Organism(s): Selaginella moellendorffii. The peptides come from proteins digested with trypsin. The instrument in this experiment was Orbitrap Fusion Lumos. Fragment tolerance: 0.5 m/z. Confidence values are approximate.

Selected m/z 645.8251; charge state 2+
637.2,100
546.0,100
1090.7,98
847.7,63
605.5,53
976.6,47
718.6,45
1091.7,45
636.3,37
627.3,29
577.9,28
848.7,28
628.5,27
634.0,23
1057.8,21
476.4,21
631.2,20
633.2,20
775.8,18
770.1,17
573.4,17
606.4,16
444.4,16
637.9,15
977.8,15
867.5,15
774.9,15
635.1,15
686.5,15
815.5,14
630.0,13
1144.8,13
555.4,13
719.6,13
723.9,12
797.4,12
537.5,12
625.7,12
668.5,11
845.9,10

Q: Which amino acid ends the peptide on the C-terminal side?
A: K, that is, lysine.

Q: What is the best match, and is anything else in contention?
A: SLNEEIEELSK (prob. 99%)

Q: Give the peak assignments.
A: [(444.4, "b(4)+"), (476.4, "y(4)+"), (546.0, "y(9)++"), (555.4, "b(5)-H2O+"), (573.4, "b(5)+"), (605.5, "y(5)+"), (606.4, "y(5)+ M+1"), (637.2, "prec-H2O++"), (668.5, "b(6)-H2O+"), (686.5, "b(6)+"), (718.6, "y(6)+"), (719.6, "y(6)+ M+1"), (797.4, "b(7)-H2O+"), (815.5, "b(7)+"), (847.7, "y(7)+"), (848.7, "y(7)+ M+1"), (976.6, "y(8)+"), (977.8, "y(8)+ M+1"), (1057.8, "b(9)+"), (1090.7, "y(9)+"), (1091.7, "y(9)+ M+1"), (1144.8, "b(10)+")]

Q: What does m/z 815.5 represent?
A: m/z 815.5 represents b(7)+, namely the first 7 residues (SLNEEIE), charge 1+.

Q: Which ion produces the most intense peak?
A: The annotation at m/z 637.2 is prec-H2O++, which stands for the whole peptide after loss of water.

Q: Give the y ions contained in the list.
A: y4, y5, y6, y7, y8 and y9.

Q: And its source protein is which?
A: Proton pump-interactor 1 (SELMODRAFT_439912, D8R878), residues 265 to 275 (not unique: other genes encoding it, 1).